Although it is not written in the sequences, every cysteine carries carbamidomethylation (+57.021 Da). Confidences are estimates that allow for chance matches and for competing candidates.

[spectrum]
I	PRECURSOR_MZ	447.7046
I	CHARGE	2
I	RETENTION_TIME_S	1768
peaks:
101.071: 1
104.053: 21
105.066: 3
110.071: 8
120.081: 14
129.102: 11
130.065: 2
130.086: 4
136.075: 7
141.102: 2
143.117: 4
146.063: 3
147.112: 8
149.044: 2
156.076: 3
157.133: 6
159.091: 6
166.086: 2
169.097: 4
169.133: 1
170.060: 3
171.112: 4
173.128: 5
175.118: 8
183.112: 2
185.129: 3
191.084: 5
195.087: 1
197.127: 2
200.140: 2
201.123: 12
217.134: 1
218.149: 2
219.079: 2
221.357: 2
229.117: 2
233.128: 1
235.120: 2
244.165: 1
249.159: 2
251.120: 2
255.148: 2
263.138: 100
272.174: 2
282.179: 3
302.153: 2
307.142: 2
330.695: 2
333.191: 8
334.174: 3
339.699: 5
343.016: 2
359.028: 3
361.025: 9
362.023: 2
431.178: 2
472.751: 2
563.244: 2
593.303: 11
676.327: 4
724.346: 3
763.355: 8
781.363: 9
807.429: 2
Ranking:
#1 MSLDDWK [98%]
Monoisotopic mass: 893.3953 Da | Precursor error: -0.7 ppm | Bond coverage: 5 of 6 | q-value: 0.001 | Order not shown by the fragments: none
Peak identities:
y(1): 147.112
y(2): 333.191
y(4): 563.244
y(5): 676.327
y(6): 763.355
b(2): 219.079
y(1)-H2O: 129.102
y(1)-NH3: 130.086
a(2): 191.084
imm. M: 104.053
imm. W: 159.091

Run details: The sample was prepared from Arabidopsis thaliana. Proteins were subjected to digestion with trypsin. Note that the data were acquired on LTQ with HCD fragmentation.